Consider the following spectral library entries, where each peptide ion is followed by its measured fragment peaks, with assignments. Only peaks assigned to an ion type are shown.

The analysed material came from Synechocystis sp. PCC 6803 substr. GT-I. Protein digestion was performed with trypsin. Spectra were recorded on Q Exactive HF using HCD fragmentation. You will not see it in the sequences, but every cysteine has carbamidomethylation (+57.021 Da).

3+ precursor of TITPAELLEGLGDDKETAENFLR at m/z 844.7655
175.119 9 y1
187.144 100 a2
215.139 52 b2
298.139 16 int. PAE
316.187 19 b3
399.187 8 int. TPAE
411.225 11 int. PAEL
549.313 7 y4
660.312 7 y11-H2O++
739.706 20 y20+++
749.395 4 y6
773.388 10 y21+++
782.883 12 y14++
847.404 14 y15++
850.440 15 y7
903.944 21 y16++
960.490 18 y17++
979.483 9 y8
1025.008 14 y18++
1060.527 21 y19++
1107.582 6 y9
1109.056 77 y20++
1151.068 7 y21-NH3++
1159.577 50 y21++
1394.654 17 y12
1564.761 19 y14
1693.788 9 y15
Certainty: near certain, 99%

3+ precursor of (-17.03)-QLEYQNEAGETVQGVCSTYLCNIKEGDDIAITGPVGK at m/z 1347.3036
292.129 27 int. YQ
315.129 10 int. NEA
354.165 25 b3
372.151 11 int. QNE
400.255 18 y4
403.161 6 int. EYQ-H2O
406.171 7 int. YQN
421.171 6 int. EYQ
443.188 7 int. QNEA
457.276 39 y5
489.234 11 a4
517.229 28 b4
534.256 7 int. LEYQ
535.216 8 int. EYQN
558.324 58 y6
645.287 23 b5
671.408 19 y7
700.375 14 y14++
742.307 9 b6-NH3
742.444 22 y8
759.330 23 b6
813.937 7 y16++
855.529 16 y9
870.361 6 b7-H2O
871.346 10 b7-NH3
888.373 100 b7
893.953 18 y17++
942.385 12 b8-NH3
950.497 13 y18++
959.410 21 b8
970.556 16 y10
1016.430 7 b9
1032.028 12 y19++
1082.550 6 y20++
1083.052 8 y20++ M+1
1126.065 13 y21++
1142.606 20 y12
1206.082 38 y22++
1228.508 6 b11-H2O
1255.621 7 y23++
1271.651 20 y13
1284.129 46 y24++
1327.580 10 b12-H2O
1339.647 28 y25-NH3++
1397.692 16 y26++
1399.740 24 y14
1448.215 23 y27++
1448.716 47 y27++ M+1
1530.668 6 b14
1532.741 9 y29-NH3++
1541.249 31 y29++
1568.259 7 y30-NH3++
1576.767 22 y30++
1577.267 47 y30++ M+1
1626.879 7 y16
1632.782 6 y31-NH3++
1641.289 6 y31++
1641.788 17 y31++ M+1
1698.310 10 y32++
1698.810 24 y32++ M+1
1786.903 11 y17
1899.994 7 y18
Certainty: near certain, 99%

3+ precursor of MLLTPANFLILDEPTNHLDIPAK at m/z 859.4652
187.144 8 int. LT-CO
215.139 16 int. LT
217.137 100 a2
227.176 9 int. LL
245.132 77 b2
283.140 20 int. PAN
310.213 6 int. LLT-H2O
315.203 58 y3
328.223 6 int. LLT
358.216 26 b3
375.203 5 int. NFL
428.287 17 y4
430.209 19 int. PANF
441.253 6 b4-H2O
459.264 15 b4
543.290 23 int. PANFL
553.304 8 y10++
608.821 4 y11-H2O++
656.378 17 int. PANFLI
731.882 6 y13++
788.427 8 y14++
793.456 6 y7
1059.565 33 y19++
1105.601 34 y10
1110.089 9 y20++
1216.640 4 y11-H2O
1217.637 5 y11-H2O M+1
1234.633 14 y11
1332.645 5 y12-NH3
1349.674 32 y12
1462.754 42 y13
1575.834 24 y14
1688.924 11 y15
Certainty: near certain, 99%

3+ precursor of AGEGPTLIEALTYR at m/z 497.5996
129.066 10 b2
136.076 2 Imm-Y
157.134 9 int. AL-CO
171.113 2 int. PT-CO
175.119 24 y1
181.098 3 int. PT-H2O
185.129 3 int. AL
187.071 8 int. GE
199.108 3 int. PT
201.087 4 int. EA
215.139 10 int. TL
238.119 8 int. GPT-H2O
243.134 8 int. IE
244.094 4 int. GEG
256.130 4 int. GPT
258.109 3 b3
276.661 3 y4++
314.173 3 int. IEA
321.156 8 y2-NH3
338.182 19 y2
369.214 2 int. GPTL
422.205 3 y3-NH3
439.230 60 y3
495.219 15 b6-H2O
513.232 12 b6
535.289 3 y4-NH3
552.314 45 y4
598.319 4 a7
608.304 29 b7-H2O
623.352 72 y5
626.316 21 b7
721.386 7 b8-H2O
734.383 14 y6-H2O
739.395 6 b8
752.394 100 y6
865.476 24 y7
868.436 2 b9
921.465 3 b10-H2O
Certainty: near certain, 99%

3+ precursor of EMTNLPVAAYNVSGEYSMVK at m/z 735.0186
169.134 15 int. PV-CO
197.129 10 int. PV
216.098 16 int. TN
233.095 13 a2
246.181 9 y2
261.090 7 b2
268.166 17 int. PVA
274.103 4 int. SGE
278.113 22 int. YN
329.182 6 int. TNL
339.203 15 int. PVAA
344.127 6 b3-H2O
349.151 6 int. AYN
377.222 7 y3
458.171 13 b4-H2O
464.257 16 y4
476.181 4 b4
502.266 5 int. PVAAY
561.268 5 a5
571.254 29 b5-H2O
589.265 22 b5
616.309 13 int. PVAAYN
627.317 14 y5
756.363 5 y6
767.378 5 b7-H2O
785.386 9 b7
813.382 40 y7
838.410 5 b8-H2O
839.398 4 b8-NH3
856.424 9 b8
882.403 4 y8-H2O
900.413 100 y8
909.450 6 b9-H2O
910.440 7 b9-NH3
927.460 19 b9
999.481 25 y9
1096.499 6 y10-NH3
1113.526 24 y10
1204.563 4 b11
1259.562 5 y11-NH3
1276.587 10 y11
1347.630 6 y12
1418.667 6 y13
Certainty: near certain, 99%

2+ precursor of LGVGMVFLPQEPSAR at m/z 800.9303
120.081 3 Imm-F
171.113 3 b2
175.119 6 y1
183.150 4 int. LP-CO
189.069 3 int. GM
211.145 3 int. LP
214.119 3 int. GVG
288.137 5 int. VGM
327.203 5 b4
345.160 6 int. GVGM
413.219 4 y4-NH3
430.243 20 y4
458.243 7 b5
529.317 6 a6
557.313 4 b6
676.387 3 a7
686.368 3 b7-H2O
704.383 3 b7
767.369 3 y7-NH3
784.395 100 y7
896.513 5 b9-H2O
897.479 27 y8
1044.547 63 y9
1143.617 29 y10
1274.657 8 y11
1331.679 13 y12
Certainty: near certain, 99%